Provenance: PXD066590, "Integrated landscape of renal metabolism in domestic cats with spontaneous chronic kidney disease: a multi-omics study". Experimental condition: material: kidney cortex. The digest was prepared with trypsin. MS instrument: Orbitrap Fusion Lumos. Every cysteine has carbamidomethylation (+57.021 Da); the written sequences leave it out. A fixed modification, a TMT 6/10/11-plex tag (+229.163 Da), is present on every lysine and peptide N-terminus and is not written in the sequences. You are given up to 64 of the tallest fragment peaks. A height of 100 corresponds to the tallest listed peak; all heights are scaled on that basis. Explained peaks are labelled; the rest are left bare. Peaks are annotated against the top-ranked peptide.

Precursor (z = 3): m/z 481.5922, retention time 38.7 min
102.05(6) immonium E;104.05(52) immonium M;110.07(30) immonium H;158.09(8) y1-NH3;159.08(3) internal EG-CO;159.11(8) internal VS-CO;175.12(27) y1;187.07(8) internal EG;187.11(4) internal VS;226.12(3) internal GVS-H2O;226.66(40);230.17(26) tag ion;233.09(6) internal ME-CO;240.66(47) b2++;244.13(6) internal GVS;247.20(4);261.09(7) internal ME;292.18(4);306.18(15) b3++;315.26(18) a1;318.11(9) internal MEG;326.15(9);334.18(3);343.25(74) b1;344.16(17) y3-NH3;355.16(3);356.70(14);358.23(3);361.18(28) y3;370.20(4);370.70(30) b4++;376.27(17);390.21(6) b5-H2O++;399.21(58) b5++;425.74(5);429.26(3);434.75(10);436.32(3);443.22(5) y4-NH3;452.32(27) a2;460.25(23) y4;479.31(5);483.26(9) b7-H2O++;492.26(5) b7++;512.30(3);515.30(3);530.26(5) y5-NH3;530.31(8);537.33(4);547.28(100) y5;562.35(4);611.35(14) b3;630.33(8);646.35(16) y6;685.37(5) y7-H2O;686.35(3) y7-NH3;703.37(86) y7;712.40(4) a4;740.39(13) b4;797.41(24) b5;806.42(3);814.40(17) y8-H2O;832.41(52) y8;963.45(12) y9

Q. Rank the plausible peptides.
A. {"LHMEGVSVGER": "99%"}

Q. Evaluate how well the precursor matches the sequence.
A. The m/z should be 481.5923 in theory, so the error is -0.2 ppm.

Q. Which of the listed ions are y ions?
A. y1, y3, y4, y5, y6, y7, y8 and y9.

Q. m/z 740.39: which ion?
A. mz=740.39; ion=b4; description=the first 4 residues (LHME), charge 1+

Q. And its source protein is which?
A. Tetratricopeptide repeat protein 38 (TTC38, A0ABI8A2Z4), residues 276 to 286.